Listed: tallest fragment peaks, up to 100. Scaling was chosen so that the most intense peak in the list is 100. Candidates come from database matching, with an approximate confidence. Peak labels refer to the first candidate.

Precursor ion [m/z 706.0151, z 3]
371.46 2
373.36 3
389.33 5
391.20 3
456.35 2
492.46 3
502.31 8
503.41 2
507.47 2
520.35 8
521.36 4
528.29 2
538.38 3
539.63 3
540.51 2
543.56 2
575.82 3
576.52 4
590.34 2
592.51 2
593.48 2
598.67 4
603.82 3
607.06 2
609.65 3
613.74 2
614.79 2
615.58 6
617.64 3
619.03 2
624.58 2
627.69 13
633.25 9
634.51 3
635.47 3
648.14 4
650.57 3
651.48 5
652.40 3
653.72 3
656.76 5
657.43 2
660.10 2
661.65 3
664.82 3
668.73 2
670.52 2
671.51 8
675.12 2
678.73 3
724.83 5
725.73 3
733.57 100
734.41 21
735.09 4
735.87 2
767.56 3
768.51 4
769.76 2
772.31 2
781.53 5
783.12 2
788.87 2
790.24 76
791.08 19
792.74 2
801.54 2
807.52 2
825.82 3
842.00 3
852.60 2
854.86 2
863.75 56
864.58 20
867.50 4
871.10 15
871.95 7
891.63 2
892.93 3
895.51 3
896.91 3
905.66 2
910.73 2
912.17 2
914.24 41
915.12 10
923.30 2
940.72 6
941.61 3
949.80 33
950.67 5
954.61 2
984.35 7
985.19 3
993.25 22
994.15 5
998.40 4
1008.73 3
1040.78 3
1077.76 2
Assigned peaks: 895.51 y6, 733.57 y12 2+, 790.24 y13 2+ +I, 863.75 y14 2+ +F, 914.24 y15 2+ +T, 949.80 y16 2+ +A, 993.25 y17 2+ +S, 391.20 b4, 538.38 b5 +F, 633.25 b6-H2O, 627.69 y16-H2O 3+ or y16-NH3 3+
Best candidate: MSATFIGNNTAIQE[Carbamidomethyl]MFKR
Assignment confidence: 0.45
Runners-up: MSATFIGNNTAIQEMFK[Carbamidomethyl]R (0.15); MSATFIGNNTAIQEM[Carbamidomethyl]FKR (0.15); something else (0.25)
Observed mass: 2115.023 Da

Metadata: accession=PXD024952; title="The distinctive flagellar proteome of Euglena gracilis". This sample is of Euglena gracilis origin. Conditions of this sample: strain: Z1; medium: Hutner's medium; material: flagellar fraction. For digestion, trypsin was used. Recorded with CID fragmentation (instrument: LTQ Orbitrap Velos). Fragment masses are of low resolution, good to about 0.5 m/z.